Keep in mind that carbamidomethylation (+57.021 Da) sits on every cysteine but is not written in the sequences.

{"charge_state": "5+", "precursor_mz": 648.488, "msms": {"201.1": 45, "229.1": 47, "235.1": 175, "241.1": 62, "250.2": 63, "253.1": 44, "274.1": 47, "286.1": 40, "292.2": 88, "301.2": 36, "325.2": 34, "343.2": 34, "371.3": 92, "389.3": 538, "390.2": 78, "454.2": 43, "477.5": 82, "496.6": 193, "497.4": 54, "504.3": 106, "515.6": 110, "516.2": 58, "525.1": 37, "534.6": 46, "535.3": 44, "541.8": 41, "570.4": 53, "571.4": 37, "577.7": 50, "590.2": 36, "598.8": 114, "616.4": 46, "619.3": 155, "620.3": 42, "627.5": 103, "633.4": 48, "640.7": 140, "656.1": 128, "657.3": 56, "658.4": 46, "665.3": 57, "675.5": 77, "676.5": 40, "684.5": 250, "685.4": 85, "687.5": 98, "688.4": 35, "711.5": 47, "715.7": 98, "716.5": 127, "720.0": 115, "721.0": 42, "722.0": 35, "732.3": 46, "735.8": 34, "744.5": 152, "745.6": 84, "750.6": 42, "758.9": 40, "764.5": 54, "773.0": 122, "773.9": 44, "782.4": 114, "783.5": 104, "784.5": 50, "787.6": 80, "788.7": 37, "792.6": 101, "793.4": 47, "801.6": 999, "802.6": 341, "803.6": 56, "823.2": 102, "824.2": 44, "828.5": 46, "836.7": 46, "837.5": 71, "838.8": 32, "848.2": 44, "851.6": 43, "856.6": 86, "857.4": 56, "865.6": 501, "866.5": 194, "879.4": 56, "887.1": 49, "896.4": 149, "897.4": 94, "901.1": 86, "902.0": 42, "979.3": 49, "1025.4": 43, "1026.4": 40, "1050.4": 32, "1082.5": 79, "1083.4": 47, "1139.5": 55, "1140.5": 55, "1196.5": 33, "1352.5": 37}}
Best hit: LK[Label:13C(6)15N(2)]TDNAGDQHGGGGGGGGGAGAAGGGGGGENYDDPHK[Label:13C(6)15N(2)]
Certainty: 99%
Intensity explained: 54%
Bonds covered: 21 of 36
Stretches of unproven order: L1-K2, T3-G15, A20-G21, H36-K37
Labelled peaks: {"250.2": "b_2", "292.2": "y_2", "371.3": "y_3-18", "389.3": "y_3", "390.2": "y_3 iso1", "504.3": "y_4", "515.6": "b_18^3+", "598.8": "y_11^2+", "619.3": "y_5", "620.3": "y_5 iso1", "627.5": "y_12^2+", "633.4": "b_6-18", "656.1": "y_13^2+", "684.5": "y_14^2+", "687.5": "b_15^2+", "715.7": "b_16^2+", "720.0": "y_15^2+ or b_28^3+", "744.5": "b_17^2+", "773.0": "b_18^2+", "782.4": "y_6", "792.6": "b_19-18^2+", "801.6": "b_19^2+", "856.6": "b_21-18^2+", "865.6": "b_21^2+", "879.4": "y_7-17", "896.4": "y_7", "897.4": "y_7 iso1", "901.1": "b_22^2+", "1025.4": "y_8", "1050.4": "b_27^2+", "1082.5": "y_9", "1083.4": "y_9 iso1", "1139.5": "y_10", "1196.5": "y_11"}

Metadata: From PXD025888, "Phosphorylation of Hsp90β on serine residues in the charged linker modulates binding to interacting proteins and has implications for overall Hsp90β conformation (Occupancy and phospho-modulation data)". Taxonomy: Homo sapiens. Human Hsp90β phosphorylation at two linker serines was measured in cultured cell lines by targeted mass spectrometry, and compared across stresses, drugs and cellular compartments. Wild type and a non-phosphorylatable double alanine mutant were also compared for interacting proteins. Spectra were acquired on Orbitrap Fusion. Fragments were measured at unit resolution, so match them within 0.5 m/z.